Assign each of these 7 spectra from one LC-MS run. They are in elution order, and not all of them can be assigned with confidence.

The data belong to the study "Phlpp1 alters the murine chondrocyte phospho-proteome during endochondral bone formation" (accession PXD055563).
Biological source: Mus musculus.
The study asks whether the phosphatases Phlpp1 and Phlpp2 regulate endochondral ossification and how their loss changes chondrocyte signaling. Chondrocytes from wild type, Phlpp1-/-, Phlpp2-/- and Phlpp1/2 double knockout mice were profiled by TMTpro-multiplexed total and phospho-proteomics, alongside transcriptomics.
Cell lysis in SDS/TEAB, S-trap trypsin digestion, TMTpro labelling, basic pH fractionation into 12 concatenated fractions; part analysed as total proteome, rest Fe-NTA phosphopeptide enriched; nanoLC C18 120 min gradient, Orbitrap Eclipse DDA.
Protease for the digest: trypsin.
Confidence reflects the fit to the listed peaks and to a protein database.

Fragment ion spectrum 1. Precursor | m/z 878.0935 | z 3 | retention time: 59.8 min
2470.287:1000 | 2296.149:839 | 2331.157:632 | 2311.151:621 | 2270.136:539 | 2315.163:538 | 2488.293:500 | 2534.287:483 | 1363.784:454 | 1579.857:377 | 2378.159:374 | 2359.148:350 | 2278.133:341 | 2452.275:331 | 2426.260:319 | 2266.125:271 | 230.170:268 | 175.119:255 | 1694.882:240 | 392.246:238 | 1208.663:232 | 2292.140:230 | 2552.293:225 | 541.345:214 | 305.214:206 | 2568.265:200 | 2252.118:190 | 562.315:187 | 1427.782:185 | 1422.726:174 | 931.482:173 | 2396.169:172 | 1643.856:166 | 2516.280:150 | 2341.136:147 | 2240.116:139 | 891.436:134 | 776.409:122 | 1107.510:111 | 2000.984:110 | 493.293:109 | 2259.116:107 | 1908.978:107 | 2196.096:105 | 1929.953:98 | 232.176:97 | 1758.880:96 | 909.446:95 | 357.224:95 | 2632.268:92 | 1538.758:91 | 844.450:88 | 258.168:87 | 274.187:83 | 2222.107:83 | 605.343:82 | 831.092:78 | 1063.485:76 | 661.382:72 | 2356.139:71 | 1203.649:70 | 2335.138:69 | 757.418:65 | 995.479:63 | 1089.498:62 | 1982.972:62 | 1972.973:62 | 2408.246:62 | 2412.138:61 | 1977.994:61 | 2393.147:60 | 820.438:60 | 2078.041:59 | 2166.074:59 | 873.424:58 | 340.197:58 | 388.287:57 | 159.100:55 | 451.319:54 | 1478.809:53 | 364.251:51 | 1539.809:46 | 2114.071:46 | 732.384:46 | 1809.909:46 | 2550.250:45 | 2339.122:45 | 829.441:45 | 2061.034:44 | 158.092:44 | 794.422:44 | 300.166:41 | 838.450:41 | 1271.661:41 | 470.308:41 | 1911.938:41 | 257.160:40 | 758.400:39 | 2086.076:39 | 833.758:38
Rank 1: [TMTpro]-STS[Phospho]VDDTDK[TMTpro]SSSEAIM[Oxidation]VR (85%)
Share of listed intensity explained: 28% | Cleavages seen: 10 of 17 | Protein: Cordon-bleu protein-like 1 (Cobll1, Q3UMF0) | Precursor neutral mass: 2631.259 Da
Interpreted peaks: 158.092: y1-NH3 | 175.119: y1 | 257.160: y2-NH3 | 274.187: y2 | 305.214: whole tag | 357.224: y3-CH4SO | 364.251: a1 | 392.246: b1 | 470.308: y4-CH4SO | 493.293: b2 | 541.345: y5-CH4SO | 562.315: b3-H3PO4 | 605.343: y5 | 661.382: b4-H3PO4 | 757.418: y7-CH4SO | 776.409: b5-H3PO4 | 844.450: y8-CH4SO | 891.436: b6-H3PO4 | 931.482: y9-CH4SO | 995.479: y9 | 1107.510: b8-H3PO4 | 1363.784: y10-CH4SO | 1427.782: y10 | 1478.809: y11-CH4SO | 1539.809: b9-H3PO4 | 1579.857: y12-CH4SO | 1643.856: y12 | 1694.882: y13-CH4SO | 1758.880: y13 | 1809.909: y14-CH4SO | 1908.978: y15-CH4SO | 1929.953: b13-H3PO4 | 1972.973: y15 | 2000.984: b14-H3PO4 | 2114.071: b15-H3PO4 | 2632.268: p

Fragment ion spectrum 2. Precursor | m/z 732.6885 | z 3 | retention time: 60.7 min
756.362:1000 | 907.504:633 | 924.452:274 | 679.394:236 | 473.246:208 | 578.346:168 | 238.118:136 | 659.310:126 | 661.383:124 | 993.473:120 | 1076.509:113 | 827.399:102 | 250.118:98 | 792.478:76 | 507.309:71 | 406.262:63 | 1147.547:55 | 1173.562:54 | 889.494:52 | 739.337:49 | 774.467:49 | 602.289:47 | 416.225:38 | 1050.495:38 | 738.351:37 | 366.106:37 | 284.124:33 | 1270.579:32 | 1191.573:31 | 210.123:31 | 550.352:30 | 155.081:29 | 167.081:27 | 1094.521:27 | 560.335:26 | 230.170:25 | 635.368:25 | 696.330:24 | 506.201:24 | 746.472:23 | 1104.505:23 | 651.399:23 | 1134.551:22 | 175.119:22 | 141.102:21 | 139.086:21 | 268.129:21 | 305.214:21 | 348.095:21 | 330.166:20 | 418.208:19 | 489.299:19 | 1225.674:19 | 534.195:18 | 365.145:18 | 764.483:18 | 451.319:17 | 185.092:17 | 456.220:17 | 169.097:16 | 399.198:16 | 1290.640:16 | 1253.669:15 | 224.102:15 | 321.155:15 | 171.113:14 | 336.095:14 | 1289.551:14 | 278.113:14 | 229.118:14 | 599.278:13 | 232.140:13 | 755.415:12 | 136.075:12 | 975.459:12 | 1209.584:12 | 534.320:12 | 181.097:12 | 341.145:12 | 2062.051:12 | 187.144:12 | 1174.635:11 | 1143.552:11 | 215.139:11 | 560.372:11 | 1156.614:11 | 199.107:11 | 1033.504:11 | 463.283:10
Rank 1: [TMTpro]-TTATLDPTS[Phospho]PAPGEGPSGR (95%)
Share of listed intensity explained: 80% | Cleavages seen: 15 of 18 | Protein: TCF3 fusion partner homolog (Tfpt, Q3U1J1) | Precursor neutral mass: 2195.044 Da
Interpreted peaks: 141.102: PA-CO internal | 155.081: PG internal | 167.081: PS-H2O internal | 169.097: PA internal | 171.113: PT-CO internal | 175.119: y1 | 181.097: PT-H2O internal | 185.092: PS internal | 187.144: TL-CO internal | 199.107: PT internal | 215.139: TL internal | 229.118: LD internal | 232.140: y2 | 284.124: PGE internal | 305.214: whole tag | 321.155: y7-H2O++ | 330.166: TLD internal | 336.095: S[Phospho]PA internal | 341.145: PGEG internal | 348.095: PTS[Phospho]-H2O internal | 366.106: PTS[Phospho] internal | 399.198: y4-NH3 | 406.262: b1 | 416.225: y4 | 456.220: y5-NH3 | 473.246: y5 | 489.299: b2-H2O | 507.309: b2 | 534.195: PTS[Phospho]PA internal | 550.352: a3 | 560.335: b3-H2O | 578.346: b3 | 602.289: y6 | 651.399: a4 | 659.310: y7 | 661.383: b4-H2O | 679.394: b4 | 738.351: y8-H2O | 739.337: y8-NH3 | 756.362: y8 | 764.483: a5 | 774.467: b5-H2O | 792.478: b5 | 827.399: y9 | 889.494: b6-H2O | 907.504: b6 | 924.452: y10 | 993.473: y11-H3PO4 | 1094.521: y12-H3PO4 | 1174.635: b9-H3PO4 | 1191.573: y13-H3PO4 | 1289.551: y13

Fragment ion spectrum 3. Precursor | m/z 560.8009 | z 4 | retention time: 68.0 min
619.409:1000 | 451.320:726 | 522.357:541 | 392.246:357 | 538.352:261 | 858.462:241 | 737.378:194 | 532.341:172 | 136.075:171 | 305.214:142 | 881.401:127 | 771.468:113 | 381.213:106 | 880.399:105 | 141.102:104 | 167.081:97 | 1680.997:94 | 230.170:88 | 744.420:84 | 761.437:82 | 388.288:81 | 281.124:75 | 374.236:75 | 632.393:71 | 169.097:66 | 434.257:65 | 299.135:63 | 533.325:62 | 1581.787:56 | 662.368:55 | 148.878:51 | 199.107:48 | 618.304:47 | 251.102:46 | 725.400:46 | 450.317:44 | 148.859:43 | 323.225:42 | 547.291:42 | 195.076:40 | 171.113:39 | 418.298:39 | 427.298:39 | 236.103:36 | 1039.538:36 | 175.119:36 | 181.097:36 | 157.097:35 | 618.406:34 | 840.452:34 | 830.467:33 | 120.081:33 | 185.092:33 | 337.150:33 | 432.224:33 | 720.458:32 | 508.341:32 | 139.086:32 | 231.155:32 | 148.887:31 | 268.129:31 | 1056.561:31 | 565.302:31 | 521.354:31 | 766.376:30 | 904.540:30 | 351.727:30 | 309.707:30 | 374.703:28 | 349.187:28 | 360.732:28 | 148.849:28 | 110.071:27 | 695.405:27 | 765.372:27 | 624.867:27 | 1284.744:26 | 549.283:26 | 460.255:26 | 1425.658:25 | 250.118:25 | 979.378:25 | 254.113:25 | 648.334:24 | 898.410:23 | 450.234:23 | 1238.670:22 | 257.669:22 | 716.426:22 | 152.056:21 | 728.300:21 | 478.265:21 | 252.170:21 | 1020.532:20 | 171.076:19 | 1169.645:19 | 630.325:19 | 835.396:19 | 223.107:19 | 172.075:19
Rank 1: [TMTpro]-SPAPSNPTLS[Phospho]PSTPAK[TMTpro] (98%)
Share of listed intensity explained: 55% | Cleavages seen: 10 of 15 | Protein: Myb-binding protein 1A (Mybbp1a, Q7TPV4) | Precursor neutral mass: 2239.174 Da
Interpreted peaks: 141.102: PA-CO internal | 157.097: PS-CO internal | 167.081: PS-H2O internal | 169.097: PA internal | 171.113: PT-CO internal | 181.097: PT-H2O internal | 185.092: PS internal | 199.107: PT internal | 281.124: PSN-H2O internal | 299.135: PSN internal | 305.214: whole tag | 351.727: y4-H2O++ | 360.732: y4++ | 392.246: b1 | 451.320: y1 | 522.357: y2 | 532.341: a3 | 619.409: y3 | 716.426: a5 | 720.458: y4 | 744.420: b5 | 830.467: a6 | 840.452: b6-H2O | 858.462: b6 | 904.540: y6 | 1039.538: b8-NH3 | 1056.561: b8 | 1169.645: b9 | 1238.670: b10-H3PO4 | 1284.744: y10-H3PO4

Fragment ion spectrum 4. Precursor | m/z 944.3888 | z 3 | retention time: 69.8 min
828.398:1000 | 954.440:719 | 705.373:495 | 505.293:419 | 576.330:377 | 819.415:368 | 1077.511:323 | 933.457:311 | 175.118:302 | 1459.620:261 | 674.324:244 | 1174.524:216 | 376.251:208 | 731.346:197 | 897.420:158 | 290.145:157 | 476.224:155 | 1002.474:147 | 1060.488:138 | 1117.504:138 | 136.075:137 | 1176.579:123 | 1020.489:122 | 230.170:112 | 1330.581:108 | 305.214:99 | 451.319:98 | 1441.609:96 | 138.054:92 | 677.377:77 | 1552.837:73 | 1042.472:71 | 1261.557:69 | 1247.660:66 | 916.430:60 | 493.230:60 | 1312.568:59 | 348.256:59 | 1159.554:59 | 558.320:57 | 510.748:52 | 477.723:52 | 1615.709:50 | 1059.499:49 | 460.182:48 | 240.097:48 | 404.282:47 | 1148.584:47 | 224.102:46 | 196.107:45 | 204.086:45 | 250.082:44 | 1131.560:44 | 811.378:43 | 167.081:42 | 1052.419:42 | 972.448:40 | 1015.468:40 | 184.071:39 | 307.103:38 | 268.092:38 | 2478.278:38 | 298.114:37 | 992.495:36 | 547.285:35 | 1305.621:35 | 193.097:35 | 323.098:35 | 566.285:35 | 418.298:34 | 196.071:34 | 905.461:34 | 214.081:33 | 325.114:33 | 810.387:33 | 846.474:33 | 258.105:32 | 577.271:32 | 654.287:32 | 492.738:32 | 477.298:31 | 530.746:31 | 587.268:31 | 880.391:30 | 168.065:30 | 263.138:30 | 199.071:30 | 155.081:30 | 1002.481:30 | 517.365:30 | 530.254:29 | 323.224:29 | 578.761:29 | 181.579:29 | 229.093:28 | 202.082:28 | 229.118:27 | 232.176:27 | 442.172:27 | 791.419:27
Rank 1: [TMTpro]-AEAENNSGVES[Phospho]SGYGS[Phospho]PGPTWDR (95%)
Share of listed intensity explained: 73% | Cleavages seen: 18 of 22 | Precursor neutral mass: 2830.145 Da
Interpreted peaks: 136.075: imm. Y | 155.081: PG internal | 175.118: y1 | 184.071: NS-H2O internal | 202.082: NS internal | 229.093: NN internal | 229.118: VE internal | 290.145: y2 | 305.214: whole tag | 348.256: a1 | 376.251: b1 | 476.224: y3 | 477.298: a2 | 477.723: y9-H3PO4++ | 505.293: b2 | 558.320: b3-H2O | 576.330: b3 | 577.271: y4 | 654.287: PGPTWD internal | 674.324: y5 | 677.377: a4 | 705.373: b4 | 731.346: y6 | 791.419: a5 | 810.387: y7-H2O | 811.378: y7-NH3 | 819.415: b5 | 828.398: y7 | 897.420: y8-H3PO4 | 905.461: a6 | 916.430: b6-NH3 | 933.457: b6 | 954.440: y9-H3PO4 | 992.495: a7 | 1002.481: b7-H2O | 1020.489: b7 | 1052.419: y9 | 1059.499: b8-H2O | 1060.488: b8-NH3 | 1077.511: b8 | 1117.504: y10-H3PO4 | 1148.584: a9 | 1159.554: b9-NH3 | 1174.524: y11-H3PO4 | 1176.579: b9 | 1261.557: y12-H3PO4 | 1305.621: b10

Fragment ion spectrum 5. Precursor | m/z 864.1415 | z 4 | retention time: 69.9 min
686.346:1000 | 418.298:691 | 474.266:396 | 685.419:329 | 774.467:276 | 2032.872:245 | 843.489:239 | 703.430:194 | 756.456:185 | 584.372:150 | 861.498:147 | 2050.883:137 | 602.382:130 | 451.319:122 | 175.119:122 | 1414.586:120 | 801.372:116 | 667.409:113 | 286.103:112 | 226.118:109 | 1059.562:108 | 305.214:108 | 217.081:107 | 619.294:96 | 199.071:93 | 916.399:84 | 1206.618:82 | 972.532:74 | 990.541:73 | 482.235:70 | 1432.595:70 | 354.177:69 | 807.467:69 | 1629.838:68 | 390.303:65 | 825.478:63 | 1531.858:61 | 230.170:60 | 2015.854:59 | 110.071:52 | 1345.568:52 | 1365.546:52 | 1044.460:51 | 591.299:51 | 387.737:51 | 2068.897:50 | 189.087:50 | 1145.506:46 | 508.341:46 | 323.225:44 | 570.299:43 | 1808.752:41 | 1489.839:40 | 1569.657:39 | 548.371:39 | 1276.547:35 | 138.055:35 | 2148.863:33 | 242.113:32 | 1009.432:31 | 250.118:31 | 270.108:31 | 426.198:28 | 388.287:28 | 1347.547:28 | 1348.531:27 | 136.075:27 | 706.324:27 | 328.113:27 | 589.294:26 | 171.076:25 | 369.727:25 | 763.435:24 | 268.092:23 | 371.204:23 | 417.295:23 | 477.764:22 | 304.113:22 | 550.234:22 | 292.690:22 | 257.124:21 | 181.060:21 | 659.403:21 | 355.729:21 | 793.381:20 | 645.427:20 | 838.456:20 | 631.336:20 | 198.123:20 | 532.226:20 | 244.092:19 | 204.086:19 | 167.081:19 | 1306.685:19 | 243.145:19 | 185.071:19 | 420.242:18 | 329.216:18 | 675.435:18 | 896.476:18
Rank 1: [TMTpro]-LPSTASESEVPQQQHSS[Phospho]MTQDDPDGLER (90%); [TMTpro]-LPSTASESEVPQQQHS[Phospho]SMTQDDPDGLER (10%)
The site of the modification is ambiguous.
Share of listed intensity explained: 73% | Cleavages seen: 17 of 27 | Protein: Protein FAM83G (Fam83g, Q5SWY7) | Precursor neutral mass: 3452.537 Da
Interpreted peaks under the best match: 110.071: imm. H | 171.076: ST-H2O internal | 175.119: y1 | 189.087: ST internal | 198.123: PQ-CO internal | 199.071: SE-H2O internal | 217.081: SE internal | 226.118: PQ internal | 244.092: QD internal | 257.124: QQ internal | 270.108: PDG internal | 286.103: SES-H2O internal | 304.113: SES internal | 305.214: whole tag | 328.113: DDP internal | 354.177: PQQ internal | 390.303: a1 | 418.298: b1 | 474.266: y4 | 482.235: PQQQ internal | 584.372: b3-H2O | 589.294: y5 | 602.382: b3 | 619.294: PQQQH internal | 675.435: a4 | 685.419: b4-H2O | 686.346: y6 | 703.430: b4 | 706.324: PQQQHS internal | 756.456: b5-H2O | 774.467: b5 | 801.372: y7 | 843.489: b6-H2O | 861.498: b6 | 916.399: y8 | 972.532: b7-H2O | 990.541: b7 | 1044.460: y9 | 1059.562: b8-H2O | 1145.506: y10 | 1206.618: b9 | 1276.547: y11 | 1345.568: y12-H3PO4 | 1432.595: y13-H3PO4 | 1569.657: y14-H3PO4 | 2050.883: y18-H3PO4 | 2148.863: y18

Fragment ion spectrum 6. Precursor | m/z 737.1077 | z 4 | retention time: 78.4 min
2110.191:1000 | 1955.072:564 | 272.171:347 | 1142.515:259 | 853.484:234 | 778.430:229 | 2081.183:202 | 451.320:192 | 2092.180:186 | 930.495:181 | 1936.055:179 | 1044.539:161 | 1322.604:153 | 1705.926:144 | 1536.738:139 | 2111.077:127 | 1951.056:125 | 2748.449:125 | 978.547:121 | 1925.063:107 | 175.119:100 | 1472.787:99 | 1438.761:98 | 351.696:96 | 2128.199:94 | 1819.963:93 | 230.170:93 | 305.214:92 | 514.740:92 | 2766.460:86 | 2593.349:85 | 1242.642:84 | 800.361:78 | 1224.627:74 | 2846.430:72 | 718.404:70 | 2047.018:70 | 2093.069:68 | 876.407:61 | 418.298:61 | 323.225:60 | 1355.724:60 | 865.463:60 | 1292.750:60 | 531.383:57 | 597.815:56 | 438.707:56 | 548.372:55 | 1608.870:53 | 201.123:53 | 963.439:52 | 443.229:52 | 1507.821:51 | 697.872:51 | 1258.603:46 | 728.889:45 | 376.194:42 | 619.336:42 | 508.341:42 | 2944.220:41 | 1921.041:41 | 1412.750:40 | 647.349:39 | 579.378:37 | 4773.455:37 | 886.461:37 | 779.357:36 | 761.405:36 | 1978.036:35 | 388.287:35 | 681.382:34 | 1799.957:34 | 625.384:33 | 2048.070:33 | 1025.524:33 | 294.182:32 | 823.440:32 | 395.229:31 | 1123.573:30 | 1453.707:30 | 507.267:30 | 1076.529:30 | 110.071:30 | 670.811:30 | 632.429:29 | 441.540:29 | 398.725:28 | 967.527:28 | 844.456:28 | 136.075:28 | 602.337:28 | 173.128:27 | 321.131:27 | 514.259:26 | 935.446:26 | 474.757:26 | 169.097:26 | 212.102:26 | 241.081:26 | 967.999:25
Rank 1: [TMTpro]-RGS[Phospho]DIDNPTLTVTDISPPSRS[Phospho]PR (85%); [TMTpro]-RGS[Phospho]DIDNPTLTVTDISPPS[Phospho]RSPR (10%)
The site of the modification is ambiguous.
Share of listed intensity explained: 38% | Cleavages seen: 11 of 22 | Protein: Mitogen-activated protein kinase kinase kinase 2 (Map3k2, Q61083) | Precursor neutral mass: 2944.402 Da
Interpreted peaks under the best match: 175.119: y1 | 272.171: y2 | 294.182: b3-H3PO4++ | 305.214: whole tag | 351.696: b4-H3PO4++ | 395.229: ISPP internal | 438.707: y7++ | 514.740: b6++ | 597.815: y11-H3PO4++ | 647.349: y12-H3PO4++ | 670.811: b9++ | 681.382: y6-H3PO4 | 697.872: y13-H3PO4++ | 728.889: b11-H3PO4++ | 778.430: y7-H3PO4 | 779.357: y6 | 800.361: b4 | 865.463: y8-H3PO4 | 876.407: y7 | 886.461: b14-H3PO4++ | 930.495: b6-H3PO4 | 935.446: b14++ | 963.439: y8 | 967.999: y18-H3PO4++ | 978.547: y9-H3PO4 | 1044.539: b7-H3PO4 | 1076.529: y9 | 1142.515: b7 | 1242.642: b9-H3PO4 | 1322.604: b9-H2O | 1355.724: b10-H3PO4 | 1453.707: b10 | 1507.821: y14-H3PO4 | 1536.738: b11-H2O | 1608.870: y15-H3PO4 | 1705.926: y16-H3PO4 | 1819.963: y17-H3PO4 | 2048.070: y19-H3PO4

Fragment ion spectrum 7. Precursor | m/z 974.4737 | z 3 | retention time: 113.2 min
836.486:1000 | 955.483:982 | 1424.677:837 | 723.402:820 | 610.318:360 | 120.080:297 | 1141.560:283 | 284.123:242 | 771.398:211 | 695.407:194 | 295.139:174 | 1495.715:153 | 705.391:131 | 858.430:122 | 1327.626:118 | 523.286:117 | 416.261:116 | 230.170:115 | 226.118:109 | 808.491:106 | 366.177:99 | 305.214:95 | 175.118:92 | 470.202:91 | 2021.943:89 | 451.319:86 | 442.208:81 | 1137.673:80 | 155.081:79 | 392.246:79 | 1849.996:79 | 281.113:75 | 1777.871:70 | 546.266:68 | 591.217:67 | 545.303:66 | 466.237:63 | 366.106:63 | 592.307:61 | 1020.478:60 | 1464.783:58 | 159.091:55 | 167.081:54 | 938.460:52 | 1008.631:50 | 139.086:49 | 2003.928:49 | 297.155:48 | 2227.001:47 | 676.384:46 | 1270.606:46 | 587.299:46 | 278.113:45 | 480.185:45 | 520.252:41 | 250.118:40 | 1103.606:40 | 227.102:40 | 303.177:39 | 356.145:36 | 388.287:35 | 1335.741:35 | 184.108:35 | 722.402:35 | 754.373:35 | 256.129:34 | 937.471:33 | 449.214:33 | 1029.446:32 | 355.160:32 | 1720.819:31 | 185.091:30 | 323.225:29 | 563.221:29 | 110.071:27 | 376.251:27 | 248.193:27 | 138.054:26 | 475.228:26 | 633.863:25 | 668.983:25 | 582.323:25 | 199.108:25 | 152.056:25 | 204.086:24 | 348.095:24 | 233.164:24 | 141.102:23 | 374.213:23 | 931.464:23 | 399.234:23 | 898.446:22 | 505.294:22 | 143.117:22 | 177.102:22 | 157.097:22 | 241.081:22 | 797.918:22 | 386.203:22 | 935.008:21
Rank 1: [TMTpro]-SMSLIPTS[Phospho]PQAPGEWPSPEELGAR (80%); [TMTpro]-SMSLIPT[Phospho]SPQAPGEWPSPEELGAR (20%)
The site of the modification is ambiguous.
Protein: Protein Smaug homolog 2 (Samd4b, Q80XS6) | Precursor neutral mass: 2920.399 Da
Interpreted peaks under the best match: 155.081: PG internal | 157.097: PS-CO internal | 159.091: imm. W | 167.081: PS-H2O internal | 175.118: y1 | 185.091: PS internal | 199.108: PT internal | 226.118: PQ internal | 227.102: PE internal | 284.123: PGE internal | 297.155: PQA internal | 303.177: y3 | 305.214: whole tag | 348.095: PTS[Phospho]-H2O internal | 355.160: APGE internal | 356.145: PEE internal | 366.106: PTS[Phospho] internal | 386.203: y7++ | 392.246: b1 | 399.234: y4-NH3 | 416.261: y4 | 470.202: PGEW internal | 523.286: b2 | 545.303: y5 | 582.323: a3 | 591.217: PTS[Phospho]PQ internal | 592.307: b3-H2O | 610.318: b3 | 695.407: a4 | 705.391: b4-H2O | 723.402: b4 | 754.373: y7-NH3 | 771.398: y7 | 808.491: a5 | 836.486: b5 | 858.430: y8 | 937.471: y9-H2O | 938.460: y9-NH3 | 955.483: y9 | 1103.606: b8-H3PO4 | 1141.560: y10 | 1270.606: y11 | 1327.626: y12 | 1424.677: y13 | 1495.715: y14 | 1720.819: y16